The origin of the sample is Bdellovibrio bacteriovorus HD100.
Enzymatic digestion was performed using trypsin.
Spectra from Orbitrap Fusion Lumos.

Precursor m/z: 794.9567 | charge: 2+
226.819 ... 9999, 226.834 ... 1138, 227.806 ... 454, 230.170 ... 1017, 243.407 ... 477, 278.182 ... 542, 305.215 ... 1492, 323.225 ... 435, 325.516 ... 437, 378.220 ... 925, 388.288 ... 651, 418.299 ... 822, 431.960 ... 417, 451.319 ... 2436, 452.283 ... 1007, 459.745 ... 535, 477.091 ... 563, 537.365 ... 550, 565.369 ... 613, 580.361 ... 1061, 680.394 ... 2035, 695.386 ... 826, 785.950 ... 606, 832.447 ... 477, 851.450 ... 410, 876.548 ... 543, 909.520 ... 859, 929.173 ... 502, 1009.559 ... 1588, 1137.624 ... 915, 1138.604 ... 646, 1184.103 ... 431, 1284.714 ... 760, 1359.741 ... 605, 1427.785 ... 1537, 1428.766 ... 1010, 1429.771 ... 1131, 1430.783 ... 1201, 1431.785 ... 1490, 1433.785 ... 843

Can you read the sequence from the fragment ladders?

With m/z 794.9567 and charge 2+, the precursor has a neutral mass of 1587.899 Da.

y ions: C-terminus first, starting mass water plus a proton (19.018):
y1 451.319: +432.301 = K(+304.21)
y2 580.361: +129.042 = E
y3 695.386: +115.025 = D
y5 909.520: +214.134 = a mass that would fit L/I + T
y7 1137.624: +228.104 = a mass that would fit D + L/I, or E + V, or M + P, or N + N
From the last y ion up to MH+: 451.28 = F with the terminal +304.21

From the N-terminus, the b series, with one proton (1.007) as its origin:
b1 452.283: +451.276 = F with the terminal +304.21
b2 565.369: +113.086 = L/I
b3 680.394: +115.025 = D
b? 1009.559: +329.165 = unidentified residues
b? 1138.604: +129.045 = E
Remainder from the last b ion to MH+ minus water: 432.29 = K(+304.21)

What the steps support is [TMTpro]-FLD<214.134>DEK[TMTpro]; they leave the rest open. Mass does not tell L from I, so L stands for either.

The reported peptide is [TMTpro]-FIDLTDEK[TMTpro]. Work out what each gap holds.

214.134 = LT (calculated 214.132)
Whole peptide: calculated 1587.901 Da, measured 1587.899.

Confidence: 99%
Peak labels: 451.319 = y1, 580.361 = y2, 695.386 = y3, 909.520 = y5, 1137.624 = y7, 452.283 = b1, 565.369 = b2, 680.394 = b3, 1009.559 = b6, 1138.604 = b7, 537.365 = a2, 785.950 = parent-H2O++, 305.215 = intact tag